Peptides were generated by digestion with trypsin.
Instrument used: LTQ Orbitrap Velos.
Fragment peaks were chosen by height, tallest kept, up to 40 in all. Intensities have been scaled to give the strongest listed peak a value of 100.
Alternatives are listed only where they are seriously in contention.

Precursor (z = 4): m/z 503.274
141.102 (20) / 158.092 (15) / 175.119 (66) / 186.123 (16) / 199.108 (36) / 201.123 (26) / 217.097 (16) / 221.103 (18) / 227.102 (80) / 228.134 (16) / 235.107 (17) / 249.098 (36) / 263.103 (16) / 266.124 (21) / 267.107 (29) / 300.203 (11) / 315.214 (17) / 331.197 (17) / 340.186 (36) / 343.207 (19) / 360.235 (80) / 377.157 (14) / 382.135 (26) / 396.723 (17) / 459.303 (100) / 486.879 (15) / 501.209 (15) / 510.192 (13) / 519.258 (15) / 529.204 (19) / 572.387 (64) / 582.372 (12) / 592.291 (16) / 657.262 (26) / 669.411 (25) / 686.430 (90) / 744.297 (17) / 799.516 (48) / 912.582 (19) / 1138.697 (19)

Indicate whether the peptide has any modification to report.
Yes, it carries carbamidomethylation on K15.

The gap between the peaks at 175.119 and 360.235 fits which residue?
The gap amounts to 185.116; the matching residue is lysine (K) with carbamidomethylation at residue mass 185.116.

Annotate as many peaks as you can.
y1 175.119
y2 360.235
y3 459.303
y4 572.387
y5 686.430
y6 799.516
y9 1138.697
b2 263.103
b4 529.204
b5 657.262
b6 744.297
y1-NH3 158.092
y2-NH3 343.207
a2 235.107
a4 501.209
internal PE-CO 199.108
internal PE 227.102
internal LN 228.134
internal EH-H2O 249.098
internal HQ 266.124
internal EH 267.107
internal PEI 340.186
internal DEH 382.135
internal DEHQ 510.192

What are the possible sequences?
FDEHQSKPEILNLVK(+57.02)R
Confidence: fairly high, 90%

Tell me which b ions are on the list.
b2, b4, b5 and b6.

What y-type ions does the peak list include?
y1, y2, y3, y4, y5, y6 and y9.

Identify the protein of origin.
Collagen alpha-3(VI) chain (COL6A3, P12111), residues 890 to 905.